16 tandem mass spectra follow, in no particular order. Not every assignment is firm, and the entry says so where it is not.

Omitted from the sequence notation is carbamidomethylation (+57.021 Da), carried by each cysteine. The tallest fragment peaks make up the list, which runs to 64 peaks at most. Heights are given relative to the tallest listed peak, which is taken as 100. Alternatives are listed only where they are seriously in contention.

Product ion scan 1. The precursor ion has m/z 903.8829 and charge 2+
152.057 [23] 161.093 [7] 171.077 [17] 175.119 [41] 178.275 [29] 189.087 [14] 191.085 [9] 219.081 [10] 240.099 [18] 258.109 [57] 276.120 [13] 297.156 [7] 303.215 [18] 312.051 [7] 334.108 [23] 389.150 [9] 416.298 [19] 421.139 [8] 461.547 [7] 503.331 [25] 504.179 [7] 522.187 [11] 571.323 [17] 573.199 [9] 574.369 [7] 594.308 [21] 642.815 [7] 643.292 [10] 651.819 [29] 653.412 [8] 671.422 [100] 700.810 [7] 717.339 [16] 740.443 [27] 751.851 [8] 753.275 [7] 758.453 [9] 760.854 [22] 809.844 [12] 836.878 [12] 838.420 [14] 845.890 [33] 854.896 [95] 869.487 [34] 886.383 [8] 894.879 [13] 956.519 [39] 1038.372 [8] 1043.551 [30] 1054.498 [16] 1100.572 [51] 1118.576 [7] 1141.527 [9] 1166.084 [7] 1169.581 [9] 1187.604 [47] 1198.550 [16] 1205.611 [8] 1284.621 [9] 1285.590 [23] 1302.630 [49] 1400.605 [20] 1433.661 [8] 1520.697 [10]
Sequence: STSMDSGSSES[+79.9663]PASLKR
Probability: 0.99
Backbone bonds with an ion: 14 of 16
Peak identities:
161.09 a2
171.08 b2-18
175.12 y1
189.09 b2
191.09 int(SM-28)
219.08 int(SM)
258.11 b3-18
276.12 b3
303.22 y2
334.11 int(SMD)
389.15 b4-18
416.30 y3
421.14 int(SMDS)
503.33 y4
504.18 b5-18
522.19 b5
574.37 y5
594.31 y12-98(2+)
643.29 y12(2+)
651.82 y13-98(2+)
653.41 y6-18
671.42 y6
700.81 y13(2+)
717.34 y14-98(2+)
740.44 y7-98
753.28 b8
760.85 y15-98(2+)
809.84 y15(2+)
838.42 y7
854.90 prec-98(2+)
869.49 y8-98
894.88 prec-18(2+)
956.52 y9-98
1038.37 b11-98
1043.55 y10-98
1054.50 y9
1100.57 y11-98
1141.53 y10
1187.60 y12-98
1198.55 y11
1285.59 y12
1302.63 y13-98
1400.61 y13
1433.66 y14-98
1520.70 y15-98

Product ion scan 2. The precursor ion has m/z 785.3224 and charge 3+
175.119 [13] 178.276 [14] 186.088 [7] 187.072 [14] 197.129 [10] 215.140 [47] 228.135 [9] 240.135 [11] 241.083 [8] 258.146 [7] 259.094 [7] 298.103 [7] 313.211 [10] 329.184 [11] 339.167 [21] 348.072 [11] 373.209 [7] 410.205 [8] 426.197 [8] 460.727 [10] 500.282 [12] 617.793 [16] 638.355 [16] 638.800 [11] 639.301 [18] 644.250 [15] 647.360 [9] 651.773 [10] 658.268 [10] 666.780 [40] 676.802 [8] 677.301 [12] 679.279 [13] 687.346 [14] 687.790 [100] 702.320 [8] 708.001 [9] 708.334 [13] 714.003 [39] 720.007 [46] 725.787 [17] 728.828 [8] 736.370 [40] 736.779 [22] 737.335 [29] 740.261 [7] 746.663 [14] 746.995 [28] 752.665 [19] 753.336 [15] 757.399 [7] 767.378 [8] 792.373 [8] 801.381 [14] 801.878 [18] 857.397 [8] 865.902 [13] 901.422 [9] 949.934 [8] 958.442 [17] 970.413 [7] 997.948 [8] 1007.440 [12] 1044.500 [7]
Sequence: unassigned

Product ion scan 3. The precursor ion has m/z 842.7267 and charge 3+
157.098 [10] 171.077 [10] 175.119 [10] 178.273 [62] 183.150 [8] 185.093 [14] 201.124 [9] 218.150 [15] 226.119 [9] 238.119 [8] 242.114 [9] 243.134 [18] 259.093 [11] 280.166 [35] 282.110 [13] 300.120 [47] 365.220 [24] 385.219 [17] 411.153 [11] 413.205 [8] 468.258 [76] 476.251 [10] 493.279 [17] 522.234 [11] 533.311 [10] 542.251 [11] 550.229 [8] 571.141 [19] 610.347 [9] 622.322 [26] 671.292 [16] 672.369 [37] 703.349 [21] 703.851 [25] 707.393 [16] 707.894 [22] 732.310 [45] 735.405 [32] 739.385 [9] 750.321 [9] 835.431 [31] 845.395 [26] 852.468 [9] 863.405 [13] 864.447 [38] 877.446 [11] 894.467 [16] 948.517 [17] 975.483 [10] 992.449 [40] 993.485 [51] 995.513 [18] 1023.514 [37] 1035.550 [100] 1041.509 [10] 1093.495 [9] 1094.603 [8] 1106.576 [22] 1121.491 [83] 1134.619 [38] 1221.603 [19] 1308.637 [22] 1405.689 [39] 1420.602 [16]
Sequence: RIDT[+79.9663]PSLEEPSDLEELEQFAK
Probability: 0.99
Backbone bonds with an ion: 15 of 20
Peak identities:
157.10 int(PS-28)
185.09 int(PS)
201.12 y2-17
218.15 y2
243.13 int(LE)
259.09 int(EE)
282.11 int(PSD-18)
300.12 int(PSD)
365.22 y3
385.22 b3
413.21 int(PSDL)
468.26 b4-98
476.25 y4-17
493.28 y4
542.25 int(PSDLE)
622.32 y5
671.29 int(PSDLEE)
703.35 y12(2+)
703.85 y12(2+) 13C
732.31 b6-18
735.41 y6
750.32 b6
845.40 b7-18
863.41 b7
864.45 y7
894.47 b8-98
975.48 y8-18
992.45 b8
993.49 y8
1023.51 b9-98
1093.50 a9
1106.58 y9
1121.49 b9
1221.60 y10
1308.64 y11
1405.69 y12
1420.60 b12

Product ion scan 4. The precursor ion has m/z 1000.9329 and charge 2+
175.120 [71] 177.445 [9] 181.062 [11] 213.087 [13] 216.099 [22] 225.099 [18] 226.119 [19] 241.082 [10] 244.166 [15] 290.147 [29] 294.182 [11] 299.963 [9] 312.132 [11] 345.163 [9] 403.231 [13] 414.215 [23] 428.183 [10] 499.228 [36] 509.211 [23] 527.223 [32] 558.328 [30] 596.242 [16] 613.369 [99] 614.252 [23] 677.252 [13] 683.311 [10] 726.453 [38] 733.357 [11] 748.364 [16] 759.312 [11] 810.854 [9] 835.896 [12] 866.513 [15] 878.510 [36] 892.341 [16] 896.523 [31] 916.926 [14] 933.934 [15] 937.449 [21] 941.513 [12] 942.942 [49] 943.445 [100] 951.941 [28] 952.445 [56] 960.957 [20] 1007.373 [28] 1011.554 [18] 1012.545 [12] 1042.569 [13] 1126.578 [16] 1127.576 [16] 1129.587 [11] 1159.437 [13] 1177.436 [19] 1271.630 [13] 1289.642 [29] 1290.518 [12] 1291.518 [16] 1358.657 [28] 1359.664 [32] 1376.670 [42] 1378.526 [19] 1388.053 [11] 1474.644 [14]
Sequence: SQSSHSYDDS[+79.9663]TLPLIDR
Probability: 0.65
Also possible: SQSSHSYDDST[+79.9663]LPLIDR (0.35)
The fragments leave the site open.
Peak identities (first sequence):
175.12 y1
216.10 b2
225.10 int(SH)
290.15 y2
312.13 int(SSH)
403.23 y3
499.23 a5
509.21 b5-18
527.22 b5
596.24 b6-18
613.37 y5
614.25 b6
726.45 y6
759.31 b7-18
892.34 b8
896.52 y8-98
951.94 prec-98(2+)
952.45 prec-98(2+) 13C
1007.37 b9
1011.55 y9-98
1012.55 y9-98 13C
1126.58 y10-98
1127.58 y10-98 13C
1177.44 b11-98
1289.64 y11-98
1290.52 b12-98
1291.52 b12-98 13C
1376.67 y12-98
1474.64 y12

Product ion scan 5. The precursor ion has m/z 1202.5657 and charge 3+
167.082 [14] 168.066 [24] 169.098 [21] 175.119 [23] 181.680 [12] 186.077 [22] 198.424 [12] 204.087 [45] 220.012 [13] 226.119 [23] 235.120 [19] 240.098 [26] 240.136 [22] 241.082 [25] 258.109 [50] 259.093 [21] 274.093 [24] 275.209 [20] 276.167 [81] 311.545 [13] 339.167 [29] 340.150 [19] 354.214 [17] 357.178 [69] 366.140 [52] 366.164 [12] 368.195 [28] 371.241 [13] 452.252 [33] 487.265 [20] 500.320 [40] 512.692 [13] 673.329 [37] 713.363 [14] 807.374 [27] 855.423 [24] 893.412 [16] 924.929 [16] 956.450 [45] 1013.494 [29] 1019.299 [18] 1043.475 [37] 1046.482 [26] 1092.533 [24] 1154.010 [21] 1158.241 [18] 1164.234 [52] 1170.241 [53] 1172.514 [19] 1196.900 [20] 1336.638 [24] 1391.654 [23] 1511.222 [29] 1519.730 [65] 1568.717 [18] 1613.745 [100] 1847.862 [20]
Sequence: unidentified

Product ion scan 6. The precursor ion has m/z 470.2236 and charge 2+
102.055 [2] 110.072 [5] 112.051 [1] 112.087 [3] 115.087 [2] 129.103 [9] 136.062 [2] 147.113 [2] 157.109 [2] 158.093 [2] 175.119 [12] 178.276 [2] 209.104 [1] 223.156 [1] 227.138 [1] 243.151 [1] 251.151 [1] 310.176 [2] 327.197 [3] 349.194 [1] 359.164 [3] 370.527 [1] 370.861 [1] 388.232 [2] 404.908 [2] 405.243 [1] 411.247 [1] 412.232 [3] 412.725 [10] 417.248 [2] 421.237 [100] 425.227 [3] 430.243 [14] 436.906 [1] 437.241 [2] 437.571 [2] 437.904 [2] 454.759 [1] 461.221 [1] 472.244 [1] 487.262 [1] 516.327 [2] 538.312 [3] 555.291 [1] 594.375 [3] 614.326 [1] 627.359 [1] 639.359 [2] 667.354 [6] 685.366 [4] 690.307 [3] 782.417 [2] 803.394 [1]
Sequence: none found

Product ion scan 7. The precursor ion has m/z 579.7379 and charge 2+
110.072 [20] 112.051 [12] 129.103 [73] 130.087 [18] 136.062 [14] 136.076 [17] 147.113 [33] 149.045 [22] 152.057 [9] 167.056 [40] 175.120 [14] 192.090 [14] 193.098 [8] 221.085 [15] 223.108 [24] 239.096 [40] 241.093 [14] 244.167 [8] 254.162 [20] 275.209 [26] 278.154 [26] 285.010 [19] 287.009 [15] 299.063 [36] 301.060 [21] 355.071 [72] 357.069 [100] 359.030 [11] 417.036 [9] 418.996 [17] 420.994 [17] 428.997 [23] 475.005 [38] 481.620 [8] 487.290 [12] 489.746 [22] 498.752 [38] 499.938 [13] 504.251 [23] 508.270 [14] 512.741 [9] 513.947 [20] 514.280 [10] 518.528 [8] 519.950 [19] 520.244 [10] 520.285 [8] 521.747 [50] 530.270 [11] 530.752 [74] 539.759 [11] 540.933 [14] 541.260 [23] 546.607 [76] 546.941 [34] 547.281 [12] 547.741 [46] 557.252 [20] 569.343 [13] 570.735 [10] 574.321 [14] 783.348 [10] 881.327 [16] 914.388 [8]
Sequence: unidentified

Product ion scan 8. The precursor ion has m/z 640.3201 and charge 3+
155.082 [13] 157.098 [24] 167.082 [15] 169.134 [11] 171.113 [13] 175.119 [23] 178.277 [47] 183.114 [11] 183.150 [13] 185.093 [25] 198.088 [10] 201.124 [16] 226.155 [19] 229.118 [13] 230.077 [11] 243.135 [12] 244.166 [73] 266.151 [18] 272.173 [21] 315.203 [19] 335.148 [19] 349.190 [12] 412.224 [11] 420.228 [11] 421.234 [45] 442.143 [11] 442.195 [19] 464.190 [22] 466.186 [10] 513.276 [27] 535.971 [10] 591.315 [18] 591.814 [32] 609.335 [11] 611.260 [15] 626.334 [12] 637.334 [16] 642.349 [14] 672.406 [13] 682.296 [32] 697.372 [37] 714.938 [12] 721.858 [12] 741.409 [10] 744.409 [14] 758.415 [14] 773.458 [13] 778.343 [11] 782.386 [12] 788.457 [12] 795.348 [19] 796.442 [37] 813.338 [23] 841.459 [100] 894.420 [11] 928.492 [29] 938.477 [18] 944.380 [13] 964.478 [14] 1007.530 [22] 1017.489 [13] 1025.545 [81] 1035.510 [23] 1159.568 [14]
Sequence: not identified

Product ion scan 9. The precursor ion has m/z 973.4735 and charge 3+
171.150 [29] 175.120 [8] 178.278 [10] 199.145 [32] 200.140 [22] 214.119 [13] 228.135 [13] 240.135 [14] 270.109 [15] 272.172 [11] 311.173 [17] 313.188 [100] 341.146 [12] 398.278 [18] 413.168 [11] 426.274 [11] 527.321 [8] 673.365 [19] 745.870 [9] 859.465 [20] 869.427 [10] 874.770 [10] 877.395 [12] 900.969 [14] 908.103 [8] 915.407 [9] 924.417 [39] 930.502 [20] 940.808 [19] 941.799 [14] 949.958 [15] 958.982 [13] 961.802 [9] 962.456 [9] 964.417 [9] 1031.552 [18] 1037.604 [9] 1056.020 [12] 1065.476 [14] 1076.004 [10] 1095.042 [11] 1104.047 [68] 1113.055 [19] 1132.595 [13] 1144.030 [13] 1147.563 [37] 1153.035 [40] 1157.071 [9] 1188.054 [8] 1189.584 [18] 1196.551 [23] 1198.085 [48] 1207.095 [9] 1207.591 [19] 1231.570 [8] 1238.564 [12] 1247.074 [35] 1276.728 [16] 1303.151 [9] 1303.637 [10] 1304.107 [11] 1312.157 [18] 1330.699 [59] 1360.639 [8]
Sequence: VVNITSPGHDASSRS[+79.9663]PTTTASVSATAAPR
Probability: 0.80
Also possible: VVNITSPGHDAS[+79.9663]SRSPTTTASVSATAAPR (0.10); VVNITSPGHDASS[+79.9663]RSPTTTASVSATAAPR (0.10)
The fragments leave the site open.
Peak identities (first sequence):
171.15 a2
175.12 y1
199.15 b2
200.14 int(NI-28)
214.12 int(VN)
228.14 int(NI)
240.14 int(AAP)
272.17 y2
313.19 b3
398.28 a4
426.27 b4
527.32 b5
673.37 y7
745.87 b15-98(2+)
859.47 y9
900.97 y19-98(2+)
930.50 y10
940.81 prec-98(3+)
949.96 y19(2+)
1031.55 y11
1065.48 b21-17(2+)
1076.00 y21(2+)
1104.05 y23-98(2+)
1132.60 y12
1144.03 y23-18(2+)
1147.56 y24-98(2+)
1153.04 y23(2+)
1196.55 y24(2+)
1198.09 y25-98(2+)
1238.56 y25-17(2+)
1247.07 y25(2+)
1330.70 y14
1360.64 y27(2+)

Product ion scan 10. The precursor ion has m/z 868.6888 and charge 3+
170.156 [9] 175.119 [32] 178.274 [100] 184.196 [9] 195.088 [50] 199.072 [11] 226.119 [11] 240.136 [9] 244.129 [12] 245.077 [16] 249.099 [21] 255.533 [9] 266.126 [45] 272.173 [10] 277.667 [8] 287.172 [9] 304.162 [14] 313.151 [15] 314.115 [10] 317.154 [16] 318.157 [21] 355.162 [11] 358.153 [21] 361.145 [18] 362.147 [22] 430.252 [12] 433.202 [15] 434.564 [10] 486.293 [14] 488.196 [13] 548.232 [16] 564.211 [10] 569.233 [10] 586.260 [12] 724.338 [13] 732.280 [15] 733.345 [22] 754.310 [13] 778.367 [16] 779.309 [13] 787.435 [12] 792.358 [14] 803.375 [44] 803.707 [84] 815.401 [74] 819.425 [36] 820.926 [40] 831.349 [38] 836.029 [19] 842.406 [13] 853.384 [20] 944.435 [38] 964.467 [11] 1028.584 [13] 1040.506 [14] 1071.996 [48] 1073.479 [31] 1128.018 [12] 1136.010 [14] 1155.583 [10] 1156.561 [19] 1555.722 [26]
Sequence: HQSESQGVGLS[+79.9663]DKELVS[+79.9663]DDEER
Probability: 0.99
Backbone bonds with an ion: 8 of 21
Peak identities:
175.12 y1
249.10 b2-17
266.13 b2
304.16 y2
433.20 y3
548.23 y4
569.23 b5
732.28 y6-98
754.31 b7
831.35 y7-98
836.03 prec-98(3+)
853.38 b8
944.44 y8-98
1073.48 y9-98

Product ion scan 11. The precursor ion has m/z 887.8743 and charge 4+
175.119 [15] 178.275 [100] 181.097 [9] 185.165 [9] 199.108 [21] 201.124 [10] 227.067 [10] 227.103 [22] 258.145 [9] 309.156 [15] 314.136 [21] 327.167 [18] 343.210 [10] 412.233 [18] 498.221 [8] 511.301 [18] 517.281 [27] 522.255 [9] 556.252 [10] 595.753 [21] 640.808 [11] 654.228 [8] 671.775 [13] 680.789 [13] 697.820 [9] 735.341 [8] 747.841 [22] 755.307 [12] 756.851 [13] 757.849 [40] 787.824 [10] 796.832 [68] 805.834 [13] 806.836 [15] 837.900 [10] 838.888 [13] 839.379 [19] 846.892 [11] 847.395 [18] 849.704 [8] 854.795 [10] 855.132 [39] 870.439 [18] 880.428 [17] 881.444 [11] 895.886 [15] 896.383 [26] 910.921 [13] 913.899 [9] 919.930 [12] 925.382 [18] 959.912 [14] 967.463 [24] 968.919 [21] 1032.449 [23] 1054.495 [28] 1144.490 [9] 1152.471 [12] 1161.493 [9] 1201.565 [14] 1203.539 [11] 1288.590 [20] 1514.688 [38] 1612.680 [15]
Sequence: not identified

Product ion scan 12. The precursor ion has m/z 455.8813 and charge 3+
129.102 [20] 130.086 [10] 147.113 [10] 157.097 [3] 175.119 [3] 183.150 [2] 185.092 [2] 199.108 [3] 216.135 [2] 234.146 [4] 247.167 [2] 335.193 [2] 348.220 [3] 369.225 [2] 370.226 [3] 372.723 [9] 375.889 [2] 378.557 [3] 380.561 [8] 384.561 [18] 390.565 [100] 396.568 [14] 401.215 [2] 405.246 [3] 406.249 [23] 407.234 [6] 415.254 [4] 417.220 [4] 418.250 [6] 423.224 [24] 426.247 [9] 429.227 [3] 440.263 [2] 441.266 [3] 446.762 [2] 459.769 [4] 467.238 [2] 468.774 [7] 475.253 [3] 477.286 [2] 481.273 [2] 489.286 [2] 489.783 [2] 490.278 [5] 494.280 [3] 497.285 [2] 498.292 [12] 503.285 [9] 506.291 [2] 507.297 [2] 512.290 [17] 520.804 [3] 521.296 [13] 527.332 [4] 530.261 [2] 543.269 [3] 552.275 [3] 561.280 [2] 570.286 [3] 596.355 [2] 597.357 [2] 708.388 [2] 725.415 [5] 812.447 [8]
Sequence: RLSS[+79.9663]LRAS[+79.9663]TSK
Probability: 0.65
Also possible: RLS[+79.9663]SLRAS[+79.9663]TSK (0.30)
The fragments leave the site open.
Peak identities (first sequence):
129.10 y1-18
130.09 y1-17
147.11 y1
216.14 y2-18
234.15 y2
335.19 y3
348.22 b6-98(2+)
372.72 y7-98(2+)
423.22 prec-98(3+)
426.25 b4-98
467.24 b8-98(2+)
475.25 y5-98
561.28 b10-98(2+)

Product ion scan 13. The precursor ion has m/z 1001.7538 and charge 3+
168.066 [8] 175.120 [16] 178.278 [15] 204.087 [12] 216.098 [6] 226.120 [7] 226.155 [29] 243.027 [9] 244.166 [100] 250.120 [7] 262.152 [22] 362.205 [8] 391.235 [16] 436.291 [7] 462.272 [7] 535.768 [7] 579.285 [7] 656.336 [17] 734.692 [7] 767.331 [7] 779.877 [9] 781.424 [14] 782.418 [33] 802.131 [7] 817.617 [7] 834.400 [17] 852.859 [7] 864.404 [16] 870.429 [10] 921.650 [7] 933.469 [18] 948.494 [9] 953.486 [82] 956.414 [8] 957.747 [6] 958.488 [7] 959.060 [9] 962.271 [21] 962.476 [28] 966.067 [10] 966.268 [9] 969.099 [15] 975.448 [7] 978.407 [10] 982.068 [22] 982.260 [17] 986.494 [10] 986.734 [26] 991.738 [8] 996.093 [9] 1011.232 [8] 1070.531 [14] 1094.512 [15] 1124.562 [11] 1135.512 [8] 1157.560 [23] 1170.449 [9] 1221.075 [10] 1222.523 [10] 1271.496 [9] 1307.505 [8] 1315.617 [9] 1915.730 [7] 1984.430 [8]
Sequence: not identified

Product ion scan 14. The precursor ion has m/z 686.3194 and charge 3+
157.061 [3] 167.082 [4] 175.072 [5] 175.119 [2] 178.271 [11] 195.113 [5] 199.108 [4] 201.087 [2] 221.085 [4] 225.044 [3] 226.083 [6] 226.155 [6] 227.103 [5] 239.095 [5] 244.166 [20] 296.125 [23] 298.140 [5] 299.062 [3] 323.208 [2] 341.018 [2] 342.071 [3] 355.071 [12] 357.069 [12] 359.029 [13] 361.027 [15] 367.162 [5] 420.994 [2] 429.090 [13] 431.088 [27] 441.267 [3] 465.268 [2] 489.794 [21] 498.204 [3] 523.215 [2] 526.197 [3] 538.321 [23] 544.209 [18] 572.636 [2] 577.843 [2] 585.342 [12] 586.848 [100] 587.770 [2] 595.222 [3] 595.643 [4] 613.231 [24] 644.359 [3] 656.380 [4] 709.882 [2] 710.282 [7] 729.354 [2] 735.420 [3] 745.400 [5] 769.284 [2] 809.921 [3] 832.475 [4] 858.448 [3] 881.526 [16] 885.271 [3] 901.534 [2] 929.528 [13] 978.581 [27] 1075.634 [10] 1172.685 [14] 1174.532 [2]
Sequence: SSS[+79.9663]PEAMDPPPPKAPPFPK
Probability: 0.85
Also possible: S[+79.9663]SSPEAMDPPPPKAPPFPK (0.05); SS[+79.9663]SPEAMDPPPPKAPPFPK (0.05)
The fragments leave the site open.
Backbone bonds with an ion: 13 of 18
Peak identities (first sequence):
157.06 b2-18
175.07 b2
195.11 int(PP)
199.11 int(PE-28)
201.09 int(EA)
226.16 y2-18
227.10 int(PE)
244.17 y2
298.14 int(PEA)
323.21 int(PPK)
342.07 b3
441.27 y8(2+)
489.79 y9(2+)
538.32 y10(2+)
544.21 int(PEAMD)
572.64 y16(3+)
585.34 y5
586.85 y11(2+)
644.36 y12(2+)
656.38 y6
709.88 y13(2+)
745.40 y14(2+)
809.92 y15(2+)
858.45 y16(2+)
881.53 y8
885.27 b8
978.58 y9
1075.63 y10
1172.69 y11

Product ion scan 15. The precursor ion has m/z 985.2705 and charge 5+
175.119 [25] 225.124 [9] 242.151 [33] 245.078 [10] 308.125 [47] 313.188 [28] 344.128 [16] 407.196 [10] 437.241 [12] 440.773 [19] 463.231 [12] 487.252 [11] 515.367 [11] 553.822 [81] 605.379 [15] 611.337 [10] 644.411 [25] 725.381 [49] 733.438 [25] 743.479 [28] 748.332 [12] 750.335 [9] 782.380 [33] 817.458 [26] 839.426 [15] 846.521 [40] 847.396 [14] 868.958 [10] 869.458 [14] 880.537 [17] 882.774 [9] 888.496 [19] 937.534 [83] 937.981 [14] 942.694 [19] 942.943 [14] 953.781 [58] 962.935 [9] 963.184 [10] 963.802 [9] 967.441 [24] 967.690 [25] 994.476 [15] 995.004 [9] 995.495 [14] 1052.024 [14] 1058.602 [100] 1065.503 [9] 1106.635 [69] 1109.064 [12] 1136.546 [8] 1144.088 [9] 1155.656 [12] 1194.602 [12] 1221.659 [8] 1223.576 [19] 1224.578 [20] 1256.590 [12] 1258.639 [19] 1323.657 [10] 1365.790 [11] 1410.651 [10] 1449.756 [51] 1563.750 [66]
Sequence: no confident match

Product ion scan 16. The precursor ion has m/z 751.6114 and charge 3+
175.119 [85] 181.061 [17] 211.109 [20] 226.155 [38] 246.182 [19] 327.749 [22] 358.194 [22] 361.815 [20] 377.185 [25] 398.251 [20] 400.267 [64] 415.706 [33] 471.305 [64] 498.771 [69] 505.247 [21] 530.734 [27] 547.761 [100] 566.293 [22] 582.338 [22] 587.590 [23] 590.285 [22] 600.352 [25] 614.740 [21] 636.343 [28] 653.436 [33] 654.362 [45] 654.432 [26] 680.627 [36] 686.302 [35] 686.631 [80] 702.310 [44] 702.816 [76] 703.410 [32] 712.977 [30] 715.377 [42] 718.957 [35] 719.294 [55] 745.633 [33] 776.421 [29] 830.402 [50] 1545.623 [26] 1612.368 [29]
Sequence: no confident match

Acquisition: Species in the dataset: Saccharomyces cerevisiae and Homo sapiens. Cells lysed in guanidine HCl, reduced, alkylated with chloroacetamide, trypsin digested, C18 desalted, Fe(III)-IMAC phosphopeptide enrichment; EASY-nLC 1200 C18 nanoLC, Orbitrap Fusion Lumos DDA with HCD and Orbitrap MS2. Instrument: Orbitrap Fusion Lumos.